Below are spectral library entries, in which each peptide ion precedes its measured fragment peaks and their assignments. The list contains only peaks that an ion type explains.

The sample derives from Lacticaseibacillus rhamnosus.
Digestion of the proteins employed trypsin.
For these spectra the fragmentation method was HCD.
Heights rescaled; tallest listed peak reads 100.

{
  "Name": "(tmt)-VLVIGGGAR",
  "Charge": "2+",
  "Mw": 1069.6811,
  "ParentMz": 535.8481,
  "moz": [158.093, 175.119, 230.170, 301.244, 329.238, 417.220, 442.323, 530.305, 541.390, 629.372, 711.500, 742.460, 825.540],
  "I": [17, 33, 100, 26, 40, 20, 25, 18, 47, 27, 18, 61, 19],
  "annotation": ["y1-17", "y1", "cleaved tag", "a1", "b1", "y5", "b2", "y6", "b3", "y7", "b5", "y8", "b7"]
}
ID confidence: confident, 99%

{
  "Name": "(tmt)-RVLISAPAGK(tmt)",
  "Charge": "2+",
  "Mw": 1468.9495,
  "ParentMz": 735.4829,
  "moz": [230.171, 386.272, 601.387, 672.424, 726.476, 726.969, 759.456, 872.541, 985.620, 1084.693],
  "I": [33, 20, 30, 9, 19, 100, 13, 9, 9, 14],
  "annotation": ["cleaved tag", "b1", "y4", "y5", "precursor-18^2", "precursor-17^2", "y6", "y7", "y8", "y9"]
}
ID confidence: confident, 99%

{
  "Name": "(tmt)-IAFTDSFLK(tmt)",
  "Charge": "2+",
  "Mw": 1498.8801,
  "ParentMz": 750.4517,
  "moz": [230.171, 315.260, 343.254, 376.277, 414.291, 489.357, 561.358, 662.409, 723.460, 777.435, 864.457, 939.532, 1011.524, 1086.600, 1124.617, 1157.644],
  "I": [100, 37, 50, 39, 44, 21, 13, 18, 54, 44, 20, 24, 13, 19, 14, 53],
  "annotation": ["cleaved tag", "a1", "b1", "y1", "b2", "y2", "b3", "b4", "y4", "b5", "b6", "y6", "b7", "y7", "b8", "y8"]
}
ID confidence: confident, 99%

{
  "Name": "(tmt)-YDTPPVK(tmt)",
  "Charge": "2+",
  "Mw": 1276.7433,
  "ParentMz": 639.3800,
  "moz": [230.171, 376.276, 393.235, 508.261, 572.398, 609.310, 630.373, 669.451, 770.504],
  "I": [100, 42, 10, 49, 11, 21, 16, 46, 18],
  "annotation": ["cleaved tag", "y1", "b1", "b2", "y3", "b3", "precursor-18^2", "y4", "y5"]
}
ID confidence: confident, 98%